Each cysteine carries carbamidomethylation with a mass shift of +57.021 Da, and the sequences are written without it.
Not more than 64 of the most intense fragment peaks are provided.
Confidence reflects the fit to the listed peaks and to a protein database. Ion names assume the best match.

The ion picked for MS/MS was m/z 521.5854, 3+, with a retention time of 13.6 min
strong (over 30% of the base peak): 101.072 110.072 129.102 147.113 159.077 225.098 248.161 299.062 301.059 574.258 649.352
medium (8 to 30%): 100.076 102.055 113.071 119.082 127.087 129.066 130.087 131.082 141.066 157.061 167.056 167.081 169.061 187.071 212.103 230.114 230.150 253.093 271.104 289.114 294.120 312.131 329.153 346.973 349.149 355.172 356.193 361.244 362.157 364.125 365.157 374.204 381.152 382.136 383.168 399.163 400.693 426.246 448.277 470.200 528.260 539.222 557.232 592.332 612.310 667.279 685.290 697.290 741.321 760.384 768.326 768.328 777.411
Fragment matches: 147.113 -> y1 +K | 248.161 -> y2 +T | 361.244 -> y3 +I | 448.277 -> y4 +S | 592.332 -> y6 +GS | 649.352 -> y7 +G | 777.411 -> y8 +Q | 159.077 -> b2 +AS | 383.168 -> b4 +SH | 470.200 -> b5 +S | 557.232 -> b6 +S | 685.290 -> b7 +Q | 129.102 -> y1-H2O | 130.087 -> y1-NH3 | 230.150 -> y2-H2O | 760.384 -> y8-NH3 | 141.066 -> b2-H2O | 365.157 -> b4-H2O | 539.222 -> b6-H2O | 667.279 -> b7-H2O | 768.328 -> b8-H2O | 131.082 -> a2 | 355.172 -> a4 | 212.103 -> QT-H2O internal | 225.098 -> SH internal | 230.114 -> QT internal | 289.114 -> GGSS internal | 294.120 -> SSH-H2O internal | 312.131 -> SSH internal | 399.163 -> SSHS internal | 101.072 -> imm Q | 110.072 -> imm H
Possible identities:
1) ASSHSSQTQGGSSITK (prob. 0.99)
Elemental formula: C61H103N21O27
Bond coverage: 12 of 15
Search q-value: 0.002
Protein: Prelamin-A/C (LMNA, A0A9L0RWC4)
Protein's organism: Equus caballus
Observed mass: 1561.734 Da
Order not shown by the fragments: A1-S2, S3-H4, G11-S12

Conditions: The sample is from Equus caballus. The digestion used trypsin. The mass spectrometer was Q Exactive.